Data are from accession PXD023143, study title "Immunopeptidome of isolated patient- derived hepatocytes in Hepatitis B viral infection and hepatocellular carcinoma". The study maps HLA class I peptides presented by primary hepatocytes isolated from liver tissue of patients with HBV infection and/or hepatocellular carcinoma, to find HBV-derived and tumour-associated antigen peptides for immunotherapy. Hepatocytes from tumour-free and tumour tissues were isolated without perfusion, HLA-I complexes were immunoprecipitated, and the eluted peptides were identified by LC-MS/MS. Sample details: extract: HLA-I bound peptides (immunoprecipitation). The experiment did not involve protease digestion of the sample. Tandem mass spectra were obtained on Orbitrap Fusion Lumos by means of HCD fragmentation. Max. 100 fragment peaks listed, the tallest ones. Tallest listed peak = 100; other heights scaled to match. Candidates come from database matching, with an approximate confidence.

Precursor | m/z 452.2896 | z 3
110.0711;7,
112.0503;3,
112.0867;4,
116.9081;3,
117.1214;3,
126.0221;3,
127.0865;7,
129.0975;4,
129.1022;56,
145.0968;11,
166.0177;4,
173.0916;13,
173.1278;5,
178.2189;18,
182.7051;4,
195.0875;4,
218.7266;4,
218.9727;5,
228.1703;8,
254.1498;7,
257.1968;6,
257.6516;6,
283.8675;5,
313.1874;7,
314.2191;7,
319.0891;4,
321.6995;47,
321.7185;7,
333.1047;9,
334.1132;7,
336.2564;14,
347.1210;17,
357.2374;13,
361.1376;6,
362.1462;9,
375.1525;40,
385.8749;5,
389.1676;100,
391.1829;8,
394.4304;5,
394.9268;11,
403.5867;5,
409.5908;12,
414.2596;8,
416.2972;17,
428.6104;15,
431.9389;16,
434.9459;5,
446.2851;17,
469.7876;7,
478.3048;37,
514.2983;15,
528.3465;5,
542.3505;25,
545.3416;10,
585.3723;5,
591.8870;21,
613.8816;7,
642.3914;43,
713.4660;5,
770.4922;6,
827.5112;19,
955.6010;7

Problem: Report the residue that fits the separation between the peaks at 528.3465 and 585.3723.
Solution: A residue mass of 57.0215, that of glycine (G), matches the observed gap of 57.0258.

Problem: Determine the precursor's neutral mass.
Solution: 1353.847 Da, calculated as (m/z − 1.00728) × 3.

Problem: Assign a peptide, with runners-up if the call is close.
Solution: ATVKKGKPELRK (confidence 0.99)

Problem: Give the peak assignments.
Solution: 112.0867: imm. R-NH3, 129.1022: y1-H2O, 145.0968: a2, 173.0916: b2, 228.1703: internal-VK, 254.1498: b3-H2O, 257.1968: internal-KK, 313.1874: y5-NH3²⁺, 314.2191: internal-KKG, 321.6995: y5²⁺, 357.2374: b7²⁺, 394.9268: y10³⁺, 414.2596: y7²⁺, 416.2972: y3, 428.6104: y11³⁺, 446.2851: precursor-H2O³⁺, 469.7876: y8-NH3²⁺, 478.3048: y8²⁺, 528.3465: b5, 542.3505: y9²⁺, 545.3416: y4, 585.3723: b6, 591.8870: y10²⁺, 642.3914: y5, 713.4660: b7, 770.4922: y6, 827.5112: y7, 955.6010: y8